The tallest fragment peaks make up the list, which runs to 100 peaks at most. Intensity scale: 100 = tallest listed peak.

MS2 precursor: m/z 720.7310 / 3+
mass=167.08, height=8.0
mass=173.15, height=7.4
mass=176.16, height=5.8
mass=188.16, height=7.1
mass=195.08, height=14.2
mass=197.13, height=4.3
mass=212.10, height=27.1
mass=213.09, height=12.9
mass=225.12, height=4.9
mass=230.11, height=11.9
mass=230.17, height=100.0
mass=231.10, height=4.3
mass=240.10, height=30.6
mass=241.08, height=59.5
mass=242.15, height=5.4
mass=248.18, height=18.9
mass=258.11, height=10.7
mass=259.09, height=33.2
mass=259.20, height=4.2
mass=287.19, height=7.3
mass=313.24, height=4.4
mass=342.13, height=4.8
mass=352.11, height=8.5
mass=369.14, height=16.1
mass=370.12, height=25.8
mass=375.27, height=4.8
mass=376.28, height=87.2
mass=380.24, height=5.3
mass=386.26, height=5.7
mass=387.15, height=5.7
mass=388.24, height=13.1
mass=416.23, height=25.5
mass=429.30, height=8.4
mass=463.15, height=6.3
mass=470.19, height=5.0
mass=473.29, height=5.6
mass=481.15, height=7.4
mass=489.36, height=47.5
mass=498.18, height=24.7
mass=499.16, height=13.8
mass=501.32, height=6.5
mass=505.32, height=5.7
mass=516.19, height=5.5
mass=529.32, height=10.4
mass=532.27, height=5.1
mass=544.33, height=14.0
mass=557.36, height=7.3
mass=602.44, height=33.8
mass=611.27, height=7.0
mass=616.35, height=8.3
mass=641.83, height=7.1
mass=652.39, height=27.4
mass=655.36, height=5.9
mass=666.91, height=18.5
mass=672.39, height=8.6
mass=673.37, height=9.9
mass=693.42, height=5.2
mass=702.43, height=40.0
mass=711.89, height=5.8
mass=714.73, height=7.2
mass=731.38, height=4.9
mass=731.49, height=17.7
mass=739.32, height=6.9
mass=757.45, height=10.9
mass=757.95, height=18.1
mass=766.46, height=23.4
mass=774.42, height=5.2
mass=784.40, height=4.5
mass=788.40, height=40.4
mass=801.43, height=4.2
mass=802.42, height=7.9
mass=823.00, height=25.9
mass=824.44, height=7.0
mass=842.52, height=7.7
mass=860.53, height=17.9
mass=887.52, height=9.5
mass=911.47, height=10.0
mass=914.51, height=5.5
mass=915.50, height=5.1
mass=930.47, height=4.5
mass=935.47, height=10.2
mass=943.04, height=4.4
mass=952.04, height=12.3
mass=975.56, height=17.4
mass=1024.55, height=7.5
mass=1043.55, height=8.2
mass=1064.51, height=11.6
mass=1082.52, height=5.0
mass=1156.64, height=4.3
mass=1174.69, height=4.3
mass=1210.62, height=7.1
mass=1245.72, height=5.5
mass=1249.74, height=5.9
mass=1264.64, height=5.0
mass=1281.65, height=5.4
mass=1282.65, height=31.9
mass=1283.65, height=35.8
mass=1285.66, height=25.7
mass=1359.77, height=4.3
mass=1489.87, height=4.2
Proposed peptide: QEEELQAK[TMT6plex]DEELLK[TMT6plex]
Match confidence: confident, 99%
Theoretical neutral mass: 2159.1727 Da | Backbone bonds with an ion: 12 of 13 | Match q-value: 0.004 | Protein match: Myosin-10 (MYH10, P35580) | Protein positions: 850-863 | Protein's organism: Homo sapiens | Residues whose order the peaks leave open: Q1-E2
Peak annotations: 230.11 (a2), 230.17 (tag ion), 231.10 (int(EE-CO)), 240.10 (b2-H2O), 241.08 (b2-NH3), 242.15 (int(LQ)), 258.11 (b2), 259.09 (int(EE)), 369.14 (b3-H2O), 370.12 (b3-NH3), 376.28 (y1), 387.15 (b3), 429.30 (int(AK[TMT6plex])), 473.29 (int(K[TMT6plex]D)), 489.36 (y2), 498.18 (b4-H2O), 499.16 (b4-NH3), 516.19 (b4), 544.33 (int(AK[TMT6plex]D)), 557.36 (int(QAK[TMT6plex])), 602.44 (y3), 611.27 (b5-H2O), 641.83 (b9-H2O++), 666.91 (y7++), 673.37 (int(AK[TMT6plex]DE)), 693.42 (y8-H2O++), 702.43 (y8++), 714.73 (parent-H2O+++), 731.38 (int(K[TMT6plex]DEE)), 731.49 (y4), 739.32 (b6-H2O), 757.45 (y9-H2O++), 757.95 (y9-NH3++), 766.46 (y9++), 823.00 (y10++), 842.52 (y5-H2O), 860.53 (y5), 887.52 (y11++), 943.04 (y12-H2O++), 952.04 (y12++), 975.56 (y6), 1282.65 (b9-H2O), 1283.65 (b9-H2O 13C)

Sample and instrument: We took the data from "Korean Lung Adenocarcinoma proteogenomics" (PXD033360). Species of origin: Homo sapiens. Sample conditions: material: lung tissue; clinical group: never-smoker lung adenocarcinoma without EGFR or ALK alteration; extract: tryptic peptides, high-pH reversed-phase fraction, global proteome; fraction: 2. The protease used was trypsin. Spectra were recorded on Q Exactive using HCD fragmentation.